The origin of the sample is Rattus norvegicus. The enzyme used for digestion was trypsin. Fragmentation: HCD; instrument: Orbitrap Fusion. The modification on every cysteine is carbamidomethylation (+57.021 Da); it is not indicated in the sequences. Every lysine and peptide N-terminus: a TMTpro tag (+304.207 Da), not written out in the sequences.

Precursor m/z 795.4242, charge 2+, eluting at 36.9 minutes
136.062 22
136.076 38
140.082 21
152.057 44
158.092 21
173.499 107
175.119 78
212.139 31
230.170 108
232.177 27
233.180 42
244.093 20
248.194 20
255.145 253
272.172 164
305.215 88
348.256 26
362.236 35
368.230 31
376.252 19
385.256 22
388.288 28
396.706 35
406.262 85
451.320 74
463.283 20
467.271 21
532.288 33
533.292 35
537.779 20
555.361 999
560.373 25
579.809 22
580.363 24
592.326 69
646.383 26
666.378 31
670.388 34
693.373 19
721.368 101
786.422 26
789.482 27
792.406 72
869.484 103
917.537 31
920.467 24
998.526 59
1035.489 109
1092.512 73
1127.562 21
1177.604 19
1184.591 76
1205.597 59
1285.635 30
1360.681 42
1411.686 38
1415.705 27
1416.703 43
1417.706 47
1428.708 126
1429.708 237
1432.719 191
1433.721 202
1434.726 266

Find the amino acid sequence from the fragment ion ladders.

Neutral mass 1588.834 Da (precursor m/z 795.4242, 2+).

Start at 19.018 (water plus a proton) and follow the y series from the C-terminus:
y1 175.119: +156.101 = R
y2 272.172: +97.053 = P
y3 385.256: +113.084 = L/I
y5 555.361: +170.105 = tentatively A + V, or G + L/I, order unknown
y6 670.388: +115.027 = D
y8 869.484: +199.096 = tentatively A + Q, order unknown
y9 998.526: +129.042 = E
y10 1127.562: +129.036 = E
y11 1184.591: +57.029 = G
Delta (MH+ - last y): 405.25 = T with the terminal +304.21

b ladder (N-terminus first), start = proton (1.007):
b1 406.262: +405.255 = T with the terminal +304.21
b2 463.283: +57.021 = G
b3 592.326: +129.043 = E
b4 721.368: +129.042 = E
b5 792.406: +71.038 = A
b6 920.467: +128.061 = Q
b7 1035.489: +115.022 = D
b8 1092.512: +57.023 = G
b9 1205.597: +113.085 = L/I
What remains between the final b ion and the whole peptide (MH+, less water)? 366.23 = a gap of unknown composition

We match the spectrum to TGEEAQDGLLPR, calculated mass 1588.838 Da. The steps do not tell L from I, so the letters chosen there are not shown by the ladders.

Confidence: 99%
What each peak is: 175.12 = y1 | 272.17 = y2 | 385.26 = y3 | 555.36 = y5 | 670.39 = y6 | 869.48 = y8 | 998.53 = y9 | 1127.56 = y10 | 1184.59 = y11 | 406.26 = b1 | 463.28 = b2 | 592.33 = b3 | 721.37 = b4 | 792.41 = b5 | 920.47 = b6 | 1035.49 = b7 | 1092.51 = b8 | 1205.60 = b9 | 158.09 = y1-NH3 | 255.15 = y2-NH3 | 368.23 = y3-NH3 | 693.37 = a4 | 1177.60 = a9 | 786.42 = p-H2O²⁺ | 244.09 = internal-QD | 305.22 = whole tag